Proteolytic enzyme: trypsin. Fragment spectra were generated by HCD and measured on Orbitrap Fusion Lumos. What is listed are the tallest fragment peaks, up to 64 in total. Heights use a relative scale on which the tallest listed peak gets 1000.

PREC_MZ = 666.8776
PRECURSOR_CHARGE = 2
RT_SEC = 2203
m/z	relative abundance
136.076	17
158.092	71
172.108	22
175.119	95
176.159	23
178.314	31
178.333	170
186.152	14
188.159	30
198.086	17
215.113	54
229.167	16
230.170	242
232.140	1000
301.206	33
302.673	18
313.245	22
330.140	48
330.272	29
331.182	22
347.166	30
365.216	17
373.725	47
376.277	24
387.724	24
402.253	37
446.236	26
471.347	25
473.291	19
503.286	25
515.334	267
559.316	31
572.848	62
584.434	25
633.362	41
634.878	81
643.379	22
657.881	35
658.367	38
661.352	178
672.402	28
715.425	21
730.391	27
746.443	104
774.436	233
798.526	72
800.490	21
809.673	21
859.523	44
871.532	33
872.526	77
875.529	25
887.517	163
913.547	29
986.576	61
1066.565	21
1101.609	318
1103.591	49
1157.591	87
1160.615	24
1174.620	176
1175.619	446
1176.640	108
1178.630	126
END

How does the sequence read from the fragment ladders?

The precursor appears at m/z 666.8776 with charge 2+; its neutral mass is 1331.741 Da.

Start at 19.018 (water plus a proton) and follow the y series from the C-terminus:
y1 175.119: +156.101 = R
y2 232.140: +57.021 = G
y3 347.166: +115.026 = D
y4 446.236: +99.070 = V
y5 559.316: +113.080 = L/I
y6 672.402: +113.086 = L/I
Mass difference, last y ion to MH+: 660.35 = a stretch that the mass alone does not identify

b-ion ladder, read starting at the N-terminus, from a single proton (1.007):
b ion 661.352: +660.345 = a stretch that the mass alone does not identify
b ion 774.436: +113.084 = L/I
b ion 887.517: +113.081 = L/I
b ion 986.576: +99.059 = V
b ion 1101.609: +115.033 = D
Delta mass, final b ion to full peptide (MH+ minus water): 213.13 = possibly G + R, or N + V (order not shown)

Result: {660.345}LLVDGR, incomplete where a mass is shown. Mass does not tell L from I, so L stands for either.

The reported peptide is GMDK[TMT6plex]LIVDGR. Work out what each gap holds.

GMDK[TMT6plex] accounts for the 660.345 gap (calc. 660.347).
Whole peptide: calculated 1331.743 Da, measured 1331.741.

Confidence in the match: secure
Peak annotations: y1-NH3+ (158.092) | y1+ (175.119) | y2-NH3+ (215.113) | intact tag (230.170) | y2+ (232.140) | y3-NH3+ (330.140) | y3+ (347.166) | b5++ (387.724) | y4+ (446.236) | internal-K[TMT6plex]L (471.347) | internal-DK[TMT6plex] (473.291) | y7++ (515.334) | y5+ (559.316) | y8++ (572.848) | internal-K[TMT6plex]LI (584.434) | p-H2O++ (657.881) | p-NH3++ (658.367) | b4+ (661.352) | y6+ (672.402) | a5+ (746.443) | b5+ (774.436) | a6+ (859.523) | b6+ (887.517) | b7+ (986.576) | b8+ (1101.609)